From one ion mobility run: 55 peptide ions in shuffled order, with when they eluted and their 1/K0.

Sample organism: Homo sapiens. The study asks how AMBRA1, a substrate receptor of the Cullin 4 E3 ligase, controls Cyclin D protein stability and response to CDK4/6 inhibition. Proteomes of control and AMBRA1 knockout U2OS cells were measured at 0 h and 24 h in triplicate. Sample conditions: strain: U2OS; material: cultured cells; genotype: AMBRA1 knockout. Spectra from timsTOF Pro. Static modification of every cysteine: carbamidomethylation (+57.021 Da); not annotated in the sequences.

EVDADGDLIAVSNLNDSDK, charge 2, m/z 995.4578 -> 1/K0 1.167, RT 21.0 min
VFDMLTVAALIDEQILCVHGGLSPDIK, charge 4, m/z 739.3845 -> 1/K0 0.998, RT 44.8 min
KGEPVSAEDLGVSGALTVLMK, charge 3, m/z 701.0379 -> 1/K0 0.991, RT 28.8 min
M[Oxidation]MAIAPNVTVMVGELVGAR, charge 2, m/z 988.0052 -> 1/K0 1.204, RT 35.2 min
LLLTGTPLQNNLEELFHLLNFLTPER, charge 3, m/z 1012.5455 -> 1/K0 1.101, RT 47.0 min
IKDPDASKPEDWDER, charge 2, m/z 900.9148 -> 1/K0 1.110, RT 10.0 min
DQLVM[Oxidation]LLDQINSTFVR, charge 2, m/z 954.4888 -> 1/K0 1.158, RT 38.6 min
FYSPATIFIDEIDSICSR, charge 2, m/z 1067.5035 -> 1/K0 1.220, RT 40.0 min
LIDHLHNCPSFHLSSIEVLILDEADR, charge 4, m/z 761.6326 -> 1/K0 1.002, RT 31.4 min
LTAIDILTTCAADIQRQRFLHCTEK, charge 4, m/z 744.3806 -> 1/K0 0.943, RT 32.6 min
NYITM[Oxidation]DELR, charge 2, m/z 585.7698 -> 1/K0 0.932, RT 13.3 min
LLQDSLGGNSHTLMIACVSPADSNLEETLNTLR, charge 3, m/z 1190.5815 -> 1/K0 1.153, RT 31.8 min
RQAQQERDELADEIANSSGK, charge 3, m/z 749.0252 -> 1/K0 0.922, RT 12.3 min
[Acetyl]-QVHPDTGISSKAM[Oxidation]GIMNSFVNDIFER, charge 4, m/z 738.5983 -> 1/K0 0.868, RT 37.8 min
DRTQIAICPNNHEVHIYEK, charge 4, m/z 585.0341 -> 1/K0 0.866, RT 15.0 min
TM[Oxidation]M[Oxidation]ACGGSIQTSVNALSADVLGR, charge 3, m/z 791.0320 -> 1/K0 1.048, RT 26.5 min
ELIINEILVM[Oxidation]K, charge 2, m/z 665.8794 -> 1/K0 0.975, RT 27.6 min
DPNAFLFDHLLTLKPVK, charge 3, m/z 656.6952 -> 1/K0 0.915, RT 31.1 min
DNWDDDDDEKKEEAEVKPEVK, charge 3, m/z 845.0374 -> 1/K0 1.032, RT 11.6 min
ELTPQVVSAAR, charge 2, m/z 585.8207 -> 1/K0 0.905, RT 13.9 min
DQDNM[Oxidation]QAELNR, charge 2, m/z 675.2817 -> 1/K0 0.941, RT 4.1 min
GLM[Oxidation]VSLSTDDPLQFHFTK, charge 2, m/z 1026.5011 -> 1/K0 1.257, RT 27.3 min
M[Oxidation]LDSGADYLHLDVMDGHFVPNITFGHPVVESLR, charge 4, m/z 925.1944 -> 1/K0 1.108, RT 32.3 min
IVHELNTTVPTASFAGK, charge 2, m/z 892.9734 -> 1/K0 1.138, RT 17.6 min
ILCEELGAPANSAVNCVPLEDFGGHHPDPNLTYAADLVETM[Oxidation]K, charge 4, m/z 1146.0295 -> 1/K0 1.108, RT 30.1 min
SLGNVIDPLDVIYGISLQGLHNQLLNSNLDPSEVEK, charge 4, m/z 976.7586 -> 1/K0 1.108, RT 42.7 min
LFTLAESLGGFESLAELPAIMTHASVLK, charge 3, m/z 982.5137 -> 1/K0 1.143, RT 44.4 min
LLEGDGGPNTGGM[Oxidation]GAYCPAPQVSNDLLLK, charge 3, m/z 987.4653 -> 1/K0 1.042, RT 24.8 min
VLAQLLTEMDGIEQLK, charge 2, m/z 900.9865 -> 1/K0 1.133, RT 32.5 min
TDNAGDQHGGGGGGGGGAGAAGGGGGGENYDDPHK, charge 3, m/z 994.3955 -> 1/K0 0.977, RT 4.7 min
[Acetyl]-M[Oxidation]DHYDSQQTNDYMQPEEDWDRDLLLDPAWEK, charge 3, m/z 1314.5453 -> 1/K0 1.149, RT 30.4 min
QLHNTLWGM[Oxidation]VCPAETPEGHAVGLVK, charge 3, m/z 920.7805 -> 1/K0 1.038, RT 21.8 min
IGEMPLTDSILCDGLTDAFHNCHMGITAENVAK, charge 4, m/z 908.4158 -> 1/K0 1.067, RT 32.3 min
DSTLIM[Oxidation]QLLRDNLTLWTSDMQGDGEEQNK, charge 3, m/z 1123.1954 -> 1/K0 1.103, RT 40.0 min
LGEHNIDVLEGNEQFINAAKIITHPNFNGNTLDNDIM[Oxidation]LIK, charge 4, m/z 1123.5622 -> 1/K0 1.195, RT 33.6 min
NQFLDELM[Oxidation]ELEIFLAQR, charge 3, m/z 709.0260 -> 1/K0 0.953, RT 44.0 min
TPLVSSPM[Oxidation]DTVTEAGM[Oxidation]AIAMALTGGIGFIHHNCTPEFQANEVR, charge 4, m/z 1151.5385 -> 1/K0 1.233, RT 41.0 min
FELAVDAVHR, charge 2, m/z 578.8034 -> 1/K0 0.935, RT 17.0 min
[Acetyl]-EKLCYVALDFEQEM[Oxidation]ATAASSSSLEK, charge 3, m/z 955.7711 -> 1/K0 1.060, RT 31.2 min
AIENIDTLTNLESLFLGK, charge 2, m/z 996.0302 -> 1/K0 1.202, RT 38.6 min
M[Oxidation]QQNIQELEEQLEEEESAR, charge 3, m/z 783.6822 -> 1/K0 1.010, RT 24.3 min
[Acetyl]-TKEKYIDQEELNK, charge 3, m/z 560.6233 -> 1/K0 0.866, RT 13.1 min
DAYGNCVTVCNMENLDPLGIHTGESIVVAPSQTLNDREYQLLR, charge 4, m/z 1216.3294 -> 1/K0 1.257, RT 32.4 min
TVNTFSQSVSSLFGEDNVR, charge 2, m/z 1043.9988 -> 1/K0 1.186, RT 27.0 min
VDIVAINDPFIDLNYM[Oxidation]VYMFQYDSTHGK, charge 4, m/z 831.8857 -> 1/K0 1.002, RT 38.0 min
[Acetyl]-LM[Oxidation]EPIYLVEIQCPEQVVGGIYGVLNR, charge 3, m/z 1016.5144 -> 1/K0 1.052, RT 38.5 min
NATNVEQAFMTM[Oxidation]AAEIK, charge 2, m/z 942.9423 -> 1/K0 1.157, RT 25.3 min
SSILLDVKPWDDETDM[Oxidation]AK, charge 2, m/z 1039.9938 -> 1/K0 1.210, RT 23.2 min
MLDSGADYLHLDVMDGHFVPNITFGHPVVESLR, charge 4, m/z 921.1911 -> 1/K0 1.108, RT 33.0 min
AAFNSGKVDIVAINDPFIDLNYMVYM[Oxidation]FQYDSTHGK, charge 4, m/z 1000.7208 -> 1/K0 1.066, RT 40.5 min
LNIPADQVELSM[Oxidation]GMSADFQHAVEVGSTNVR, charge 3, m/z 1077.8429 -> 1/K0 1.127, RT 29.2 min
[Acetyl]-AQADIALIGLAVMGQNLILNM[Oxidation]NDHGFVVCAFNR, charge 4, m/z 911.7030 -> 1/K0 1.116, RT 47.0 min
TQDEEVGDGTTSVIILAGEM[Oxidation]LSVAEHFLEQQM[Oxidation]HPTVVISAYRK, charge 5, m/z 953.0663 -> 1/K0 1.106, RT 40.7 min
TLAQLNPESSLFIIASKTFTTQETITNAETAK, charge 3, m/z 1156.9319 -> 1/K0 1.168, RT 36.5 min
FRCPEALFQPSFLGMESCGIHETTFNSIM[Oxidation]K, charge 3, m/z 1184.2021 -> 1/K0 1.153, RT 29.2 min